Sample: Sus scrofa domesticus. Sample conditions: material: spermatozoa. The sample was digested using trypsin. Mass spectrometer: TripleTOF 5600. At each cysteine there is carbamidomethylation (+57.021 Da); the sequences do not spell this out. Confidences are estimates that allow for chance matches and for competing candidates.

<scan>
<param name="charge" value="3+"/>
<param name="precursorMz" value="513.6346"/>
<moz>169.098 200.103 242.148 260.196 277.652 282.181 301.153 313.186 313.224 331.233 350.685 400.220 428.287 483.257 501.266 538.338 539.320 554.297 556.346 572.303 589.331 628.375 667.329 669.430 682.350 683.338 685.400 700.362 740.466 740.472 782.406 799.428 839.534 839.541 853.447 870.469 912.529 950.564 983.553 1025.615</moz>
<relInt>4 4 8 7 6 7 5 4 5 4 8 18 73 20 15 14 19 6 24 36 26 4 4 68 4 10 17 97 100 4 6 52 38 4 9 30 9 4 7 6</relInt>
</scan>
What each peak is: 260.196 -> y2 +LK; 331.233 -> y3 +A; 428.287 -> y4 +P; 556.346 -> y5 +Q; 669.430 -> y6 +L; 740.466 -> y7 +A; 839.534 -> y8 +V; 301.153 -> b3 +KGD; 400.220 -> b4 +V; 501.266 -> b5 +T; 572.303 -> b6 +A; 700.362 -> b7 +Q; 350.685 -> b7++; 799.428 -> b8 +V; 870.469 -> b9 +A; 983.553 -> b10 +L; 313.224 -> y3-H2O; 539.320 -> y5-NH3; 950.564 -> y9-NH3; 169.098 -> b2-NH3; 483.257 -> b5-H2O; 554.297 -> b6-H2O; 277.652 -> b6-H2O++; 682.350 -> b7-H2O; 683.338 -> b7-NH3; 782.406 -> b8-NH3; 853.447 -> b9-NH3; 200.103 -> internal-AQ; 242.148 -> internal-LQ; 282.181 -> internal-PAL; 313.186 -> internal-ALQ
Best match: KGDVTAQVALQPALK (prob. 0.99)
Mods: none; Molecular formula: C68H119N19O21; Precursor error: -0.5 ppm; Explained intensity: 89%; Measured neutral mass: 1537.882 Da; Residues whose order the peaks leave open: K1-D3, L14-K15